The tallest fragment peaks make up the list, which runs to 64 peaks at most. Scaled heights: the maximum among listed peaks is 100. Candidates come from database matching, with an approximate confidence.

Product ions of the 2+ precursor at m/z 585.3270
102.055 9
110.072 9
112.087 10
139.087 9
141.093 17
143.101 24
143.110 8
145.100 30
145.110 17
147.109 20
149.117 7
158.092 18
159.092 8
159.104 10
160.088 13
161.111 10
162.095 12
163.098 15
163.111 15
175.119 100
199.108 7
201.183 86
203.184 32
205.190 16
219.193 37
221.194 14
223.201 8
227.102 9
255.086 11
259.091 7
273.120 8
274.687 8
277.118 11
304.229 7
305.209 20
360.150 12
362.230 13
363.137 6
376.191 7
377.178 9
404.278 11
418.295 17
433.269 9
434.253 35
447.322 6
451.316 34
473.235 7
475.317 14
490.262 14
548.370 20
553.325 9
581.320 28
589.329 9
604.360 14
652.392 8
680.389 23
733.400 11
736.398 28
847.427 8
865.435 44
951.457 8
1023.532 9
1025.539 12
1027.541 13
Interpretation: (+304.21)-EFVISDR, probability 0.99
Molecular formula: C45[13C]7H84N13[15N]O16 | Calculated mass: 1168.6395 Da | Error: -0.0 ppm | Matched intensity: 30% | Bonds covered: 5 of 6 | Organism: Homo sapiens | Residues the ladder does not order: S5-D6
Assignments:
imm. E: 102.055
imm. R-NH3: 112.087
y1-NH3: 158.092
y1: 175.119
y2-NH3: 273.120
y3-NH3: 360.150
y3: 377.178
b1: 434.253
y4-NH3: 473.235
y4: 490.262
a2: 553.325
b2: 581.320
y5: 589.329
a3: 652.392
b3: 680.389
y6: 736.398

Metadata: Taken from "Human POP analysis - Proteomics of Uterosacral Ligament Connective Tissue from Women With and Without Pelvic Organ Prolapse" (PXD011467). Sampled organism(s): Homo sapiens. The sample: material: uterosacral ligament connective tissue. Protein cleavage by trypsin. Recorded on Q Exactive.